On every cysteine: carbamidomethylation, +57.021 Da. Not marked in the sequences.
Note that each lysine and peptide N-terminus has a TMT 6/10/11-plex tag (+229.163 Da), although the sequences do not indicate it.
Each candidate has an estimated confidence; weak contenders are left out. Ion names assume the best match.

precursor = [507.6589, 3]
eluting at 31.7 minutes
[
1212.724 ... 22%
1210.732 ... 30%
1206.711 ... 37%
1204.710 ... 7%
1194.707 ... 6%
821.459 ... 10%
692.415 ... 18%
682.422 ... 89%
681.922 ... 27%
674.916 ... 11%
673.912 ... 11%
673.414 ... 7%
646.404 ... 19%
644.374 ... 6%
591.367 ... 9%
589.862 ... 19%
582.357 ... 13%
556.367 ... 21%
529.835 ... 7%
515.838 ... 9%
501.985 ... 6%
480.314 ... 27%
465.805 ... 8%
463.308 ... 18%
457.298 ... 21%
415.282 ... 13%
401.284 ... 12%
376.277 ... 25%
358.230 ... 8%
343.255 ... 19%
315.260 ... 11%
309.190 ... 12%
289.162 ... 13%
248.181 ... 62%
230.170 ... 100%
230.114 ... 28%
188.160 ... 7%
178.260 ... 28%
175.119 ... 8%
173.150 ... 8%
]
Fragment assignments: 376.277 y1; 463.308 y2; 591.367 y3; 692.415 y4; 821.459 y5; 589.862 y6(2+); 343.255 b1; 415.282 b3(2+); 465.805 b4(2+); 529.835 b5(2+); 315.260 a1; 501.985 p-NH3(3+); 230.170 whole tag
Putative peptide: LKETQSK (confidence 0.99)
Elemental formula: C59[13C]12H124N13[15N]3O19; Bonds covered: 6 of 6; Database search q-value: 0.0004; Neutral mass: 1519.955 Da

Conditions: The sample under study is from Cricetulus griseus. RIPA lysis, DTT/iodoacetamide, SP3 cleanup, on-bead trypsin digestion, TMT10plex labelling, pooling, basic reversed-phase fractionation into 24 fractions; nanoLC C18 90 min gradient, Orbitrap Fusion Lumos, data-dependent top-15 HCD MS2. Sample details: tmt channels: CHO-K1-IgG cells, CHL-YN-IgG cells, lung tissue (triplicates); fraction: 24. The digest was prepared with trypsin. MS/MS on Orbitrap Fusion Lumos, fragmentation by HCD.